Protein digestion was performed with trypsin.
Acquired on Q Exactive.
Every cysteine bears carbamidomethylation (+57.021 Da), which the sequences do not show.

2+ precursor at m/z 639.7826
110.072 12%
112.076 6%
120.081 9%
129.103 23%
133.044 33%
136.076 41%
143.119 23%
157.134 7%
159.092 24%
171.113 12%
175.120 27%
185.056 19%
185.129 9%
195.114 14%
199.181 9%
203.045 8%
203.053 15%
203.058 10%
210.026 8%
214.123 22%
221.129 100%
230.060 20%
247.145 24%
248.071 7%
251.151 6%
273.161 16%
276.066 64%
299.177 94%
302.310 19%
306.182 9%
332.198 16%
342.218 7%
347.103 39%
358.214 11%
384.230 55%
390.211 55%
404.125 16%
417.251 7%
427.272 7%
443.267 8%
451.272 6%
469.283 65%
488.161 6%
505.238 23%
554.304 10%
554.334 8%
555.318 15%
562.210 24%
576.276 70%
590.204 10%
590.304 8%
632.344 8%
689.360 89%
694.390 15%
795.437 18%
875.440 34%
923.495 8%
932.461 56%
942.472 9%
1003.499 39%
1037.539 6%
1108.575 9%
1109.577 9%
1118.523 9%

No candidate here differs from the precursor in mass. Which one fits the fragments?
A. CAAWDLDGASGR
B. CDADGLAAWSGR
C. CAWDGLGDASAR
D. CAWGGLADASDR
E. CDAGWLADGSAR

Answer: E

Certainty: near certain, 99%
Explained peaks: 689.360 (y_7), 576.276 (y_6), 276.066 (b_2), 932.461 (y_9), 390.211 (y_4), 1003.499 (y_10), 347.103 (b_3), 875.440 (y_8), 133.044 (a_1), 175.120 (y_1), 562.210 (a_5), 159.092 (imm. W), 505.238 (y_5), 404.125 (b_4), 590.204 (b_5), 185.129 (int(LA)), 1118.523 (y_11), 157.134 (int(LA-CO)), 248.071 (a_2)